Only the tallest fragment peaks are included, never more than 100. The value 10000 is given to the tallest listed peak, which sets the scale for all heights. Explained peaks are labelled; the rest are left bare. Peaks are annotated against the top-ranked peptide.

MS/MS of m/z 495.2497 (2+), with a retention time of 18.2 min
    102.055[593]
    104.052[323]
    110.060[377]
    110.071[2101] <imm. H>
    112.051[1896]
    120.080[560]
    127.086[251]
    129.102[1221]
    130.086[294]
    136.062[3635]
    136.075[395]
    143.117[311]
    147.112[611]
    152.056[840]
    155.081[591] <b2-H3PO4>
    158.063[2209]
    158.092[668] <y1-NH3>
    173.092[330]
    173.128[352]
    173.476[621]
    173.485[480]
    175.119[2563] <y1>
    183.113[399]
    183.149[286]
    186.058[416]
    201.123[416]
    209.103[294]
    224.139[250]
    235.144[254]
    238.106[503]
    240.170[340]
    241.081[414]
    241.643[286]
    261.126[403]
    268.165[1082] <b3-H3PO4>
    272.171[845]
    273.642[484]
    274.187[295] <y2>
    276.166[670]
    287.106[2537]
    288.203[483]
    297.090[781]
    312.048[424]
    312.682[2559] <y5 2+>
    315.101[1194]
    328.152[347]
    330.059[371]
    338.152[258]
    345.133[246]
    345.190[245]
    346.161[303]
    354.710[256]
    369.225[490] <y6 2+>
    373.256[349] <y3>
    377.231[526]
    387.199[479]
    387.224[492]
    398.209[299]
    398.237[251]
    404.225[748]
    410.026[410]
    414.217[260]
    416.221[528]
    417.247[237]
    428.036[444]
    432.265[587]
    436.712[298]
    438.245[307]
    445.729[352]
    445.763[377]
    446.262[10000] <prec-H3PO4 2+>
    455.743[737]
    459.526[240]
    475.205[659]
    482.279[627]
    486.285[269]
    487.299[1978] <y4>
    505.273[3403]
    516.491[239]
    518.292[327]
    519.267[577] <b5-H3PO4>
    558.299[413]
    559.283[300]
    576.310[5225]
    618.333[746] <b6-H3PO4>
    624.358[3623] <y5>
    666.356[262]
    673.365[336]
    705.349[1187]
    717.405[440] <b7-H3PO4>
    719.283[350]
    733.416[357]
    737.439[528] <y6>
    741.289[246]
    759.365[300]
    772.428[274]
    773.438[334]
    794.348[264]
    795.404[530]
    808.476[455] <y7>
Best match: T[Phospho]AIHNVVR
ID confidence: almost certain, 99%
Runners-up: none close
PTMs: phosphorylation on T1; Molecular formula: C39H69N14O14P; Monoisotopic mass: 988.4855 Da; Mass error: -0.7 ppm; Bonds covered: 7 of 7; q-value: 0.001; Protein: Cell division protein FtsA (ftsA, T0CG95); Position in protein: 164-171; Measured neutral mass: 988.485 Da

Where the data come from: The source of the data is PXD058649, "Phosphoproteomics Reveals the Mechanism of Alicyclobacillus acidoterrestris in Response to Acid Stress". Sample source (organism): Alicyclobacillus acidoterrestris. The study asks how the juice-spoilage bacterium Alicyclobacillus acidoterrestris responds to acid stress at the level of protein phosphorylation. Log-phase cells were moved into medium at pH 2.0, 2.5, 3.0 or 4.0 (control) for 20 or 60 minutes and analysed by quantitative phosphoproteomics. Sample conditions: material: cells; medium: AAM medium. For digestion, trypsin was used. Which instrument and fragmentation? Q Exactive HF and HCD.